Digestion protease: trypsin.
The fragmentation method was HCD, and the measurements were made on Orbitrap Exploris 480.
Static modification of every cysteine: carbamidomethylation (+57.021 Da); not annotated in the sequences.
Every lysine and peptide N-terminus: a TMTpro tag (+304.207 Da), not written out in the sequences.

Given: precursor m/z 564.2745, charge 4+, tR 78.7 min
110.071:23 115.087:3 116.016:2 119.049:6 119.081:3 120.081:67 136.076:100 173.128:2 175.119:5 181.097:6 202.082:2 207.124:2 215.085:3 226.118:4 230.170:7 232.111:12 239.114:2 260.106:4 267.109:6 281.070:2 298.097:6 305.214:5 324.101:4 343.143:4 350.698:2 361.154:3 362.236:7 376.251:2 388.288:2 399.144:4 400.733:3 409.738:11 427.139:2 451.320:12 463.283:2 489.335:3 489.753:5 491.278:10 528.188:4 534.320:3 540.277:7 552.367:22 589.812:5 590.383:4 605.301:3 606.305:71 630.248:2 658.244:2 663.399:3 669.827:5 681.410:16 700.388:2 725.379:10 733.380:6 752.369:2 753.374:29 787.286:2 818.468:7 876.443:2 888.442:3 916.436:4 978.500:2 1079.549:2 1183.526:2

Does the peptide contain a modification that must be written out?
No reportable modification.

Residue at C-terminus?
K (lysine).

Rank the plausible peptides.
GEDFYCVTCHETK [99%]

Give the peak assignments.
imm. H = 110.071; imm. F = 120.081; imm. Y = 136.076; CV-CO internal = 232.111; HE-CO internal = 239.114; CV internal = 260.106; HE internal = 267.109; CH internal = 298.097; whole tag = 305.214; YC internal = 324.101; CVT-H2O internal = 343.143; CVT internal = 361.154; b1 = 362.236; TCH internal = 399.144; y4-H2O++ = 400.733; y4++ = 409.738; CHE internal = 427.139; y1 = 451.320; a2 = 463.283; y5++ = 489.753; b2 = 491.278; TCHE internal = 528.188; y6++ = 540.277; y2 = 552.367; y7++ = 589.812; b3 = 606.305; y3-H2O = 663.399; y8++ = 669.827; y3 = 681.410; a4 = 725.379; b4 = 753.374; y4 = 818.468; a5 = 888.442; b5 = 916.436; y5 = 978.500; y6 = 1079.549